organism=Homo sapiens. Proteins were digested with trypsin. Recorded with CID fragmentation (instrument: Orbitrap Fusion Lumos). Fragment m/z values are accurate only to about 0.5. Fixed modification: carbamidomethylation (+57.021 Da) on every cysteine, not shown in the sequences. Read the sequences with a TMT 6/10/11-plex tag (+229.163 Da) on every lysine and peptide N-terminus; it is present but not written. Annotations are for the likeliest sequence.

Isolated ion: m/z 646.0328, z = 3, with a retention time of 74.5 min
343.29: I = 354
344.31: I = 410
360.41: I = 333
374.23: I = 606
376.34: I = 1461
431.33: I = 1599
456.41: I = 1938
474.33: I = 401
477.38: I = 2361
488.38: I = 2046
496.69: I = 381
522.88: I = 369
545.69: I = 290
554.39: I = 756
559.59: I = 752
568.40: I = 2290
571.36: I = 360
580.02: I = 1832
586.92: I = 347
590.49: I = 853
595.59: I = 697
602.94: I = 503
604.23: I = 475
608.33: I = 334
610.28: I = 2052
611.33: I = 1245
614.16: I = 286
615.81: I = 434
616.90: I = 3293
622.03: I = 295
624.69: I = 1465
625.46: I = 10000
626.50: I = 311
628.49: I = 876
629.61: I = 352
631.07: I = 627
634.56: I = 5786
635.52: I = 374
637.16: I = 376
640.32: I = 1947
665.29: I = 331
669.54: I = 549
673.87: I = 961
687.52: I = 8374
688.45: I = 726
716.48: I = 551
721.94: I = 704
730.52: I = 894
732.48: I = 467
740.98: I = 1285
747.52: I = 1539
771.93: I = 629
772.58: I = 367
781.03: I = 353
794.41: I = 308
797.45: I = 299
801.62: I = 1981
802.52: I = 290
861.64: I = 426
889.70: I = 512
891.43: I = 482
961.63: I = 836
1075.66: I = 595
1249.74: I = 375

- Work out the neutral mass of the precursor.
  1935.077 Da. Working: subtract the proton mass 1.00728 from the m/z, then multiply by 3.

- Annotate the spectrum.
  343.29 is b1 | 344.31 is y4^2 | 376.34 is y1 | 431.33 is b6^2 | 456.41 is b2 | 477.38 is y2 | 488.38 is b7^2 | 568.40 is b8^2 | 590.49 is y3 | 595.59 is y8^2 | 625.46 is b9^2 | 640.32 is parent-18^3 | 669.54 is y4-18 | 673.87 is b10^2 | 687.52 is y4 | 688.45 is y4 M+1 | 730.52 is b11^2 | 740.98 is y11^2 | 747.52 is b5 | 781.03 is b12^2 | 797.45 is y12^2 | 801.62 is y5 | 802.52 is y5 M+1 | 861.64 is b6 | 961.63 is y6 | 1075.66 is y7 | 1249.74 is b9

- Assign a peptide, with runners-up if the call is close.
  LLPGHNNCNPLTK
Certainty: 0.99